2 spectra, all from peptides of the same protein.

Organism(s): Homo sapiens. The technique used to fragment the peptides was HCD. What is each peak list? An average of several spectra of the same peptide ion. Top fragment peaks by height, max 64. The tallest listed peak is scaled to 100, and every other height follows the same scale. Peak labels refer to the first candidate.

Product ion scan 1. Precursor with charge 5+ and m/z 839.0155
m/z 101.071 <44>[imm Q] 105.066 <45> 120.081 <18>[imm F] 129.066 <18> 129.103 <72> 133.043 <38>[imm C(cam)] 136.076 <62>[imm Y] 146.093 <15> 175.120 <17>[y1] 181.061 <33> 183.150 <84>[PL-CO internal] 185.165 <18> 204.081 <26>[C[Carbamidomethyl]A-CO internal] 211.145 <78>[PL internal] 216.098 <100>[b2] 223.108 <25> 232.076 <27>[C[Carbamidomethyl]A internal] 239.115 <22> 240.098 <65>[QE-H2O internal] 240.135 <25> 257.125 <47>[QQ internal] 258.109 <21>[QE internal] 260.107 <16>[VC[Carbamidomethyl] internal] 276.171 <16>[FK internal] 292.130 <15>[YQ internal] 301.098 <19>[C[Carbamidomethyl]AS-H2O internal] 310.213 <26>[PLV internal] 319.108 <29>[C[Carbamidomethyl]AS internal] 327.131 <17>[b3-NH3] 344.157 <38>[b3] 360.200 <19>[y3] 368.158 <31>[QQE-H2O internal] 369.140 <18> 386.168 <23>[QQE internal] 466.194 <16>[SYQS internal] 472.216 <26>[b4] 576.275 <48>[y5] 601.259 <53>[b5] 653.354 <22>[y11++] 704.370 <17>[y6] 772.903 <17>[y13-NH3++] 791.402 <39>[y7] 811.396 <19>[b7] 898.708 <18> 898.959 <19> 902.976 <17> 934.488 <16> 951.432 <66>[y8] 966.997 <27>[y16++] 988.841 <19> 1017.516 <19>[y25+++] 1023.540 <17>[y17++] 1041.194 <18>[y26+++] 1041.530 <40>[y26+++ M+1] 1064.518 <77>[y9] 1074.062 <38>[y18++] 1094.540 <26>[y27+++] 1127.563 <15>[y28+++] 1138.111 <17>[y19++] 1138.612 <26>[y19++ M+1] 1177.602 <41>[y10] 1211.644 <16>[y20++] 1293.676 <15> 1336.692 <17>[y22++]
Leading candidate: SQQQEPLVC[Carbamidomethyl]ASYQSYFKTIEELQQKILC[Carbamidomethyl]SKSENAR
Match probability: 99%
Other contenders: none

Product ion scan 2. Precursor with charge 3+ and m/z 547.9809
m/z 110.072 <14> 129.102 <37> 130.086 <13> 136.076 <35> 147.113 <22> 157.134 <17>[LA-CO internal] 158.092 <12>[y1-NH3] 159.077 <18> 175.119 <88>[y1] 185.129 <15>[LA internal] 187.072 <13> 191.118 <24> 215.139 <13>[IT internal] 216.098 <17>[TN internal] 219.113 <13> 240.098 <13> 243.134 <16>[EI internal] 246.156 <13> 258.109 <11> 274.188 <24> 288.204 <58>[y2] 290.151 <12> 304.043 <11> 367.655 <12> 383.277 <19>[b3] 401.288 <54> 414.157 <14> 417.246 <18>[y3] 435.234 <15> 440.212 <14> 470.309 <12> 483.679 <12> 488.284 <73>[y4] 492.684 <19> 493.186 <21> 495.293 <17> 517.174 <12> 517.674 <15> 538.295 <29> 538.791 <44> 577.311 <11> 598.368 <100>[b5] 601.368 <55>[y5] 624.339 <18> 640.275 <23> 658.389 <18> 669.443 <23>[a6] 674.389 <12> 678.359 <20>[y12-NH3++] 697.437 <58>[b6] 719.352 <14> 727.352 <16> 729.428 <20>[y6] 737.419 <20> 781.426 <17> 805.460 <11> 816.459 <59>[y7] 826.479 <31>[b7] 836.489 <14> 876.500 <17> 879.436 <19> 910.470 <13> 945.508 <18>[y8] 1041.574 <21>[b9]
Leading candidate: RLITNVESQLAEIR
Match probability: 99%
Other contenders: none

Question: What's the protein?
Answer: Keratin, type I cuticular Ha3-I (KRT33A, O76009).

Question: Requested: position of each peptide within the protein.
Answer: SQQQEPLVCASYQSYFKTIEELQQKILCSKSENAR (92-126), RLITNVESQLAEIR (316-329).

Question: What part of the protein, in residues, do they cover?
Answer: Residue count: 49 covered of 404 total (12%).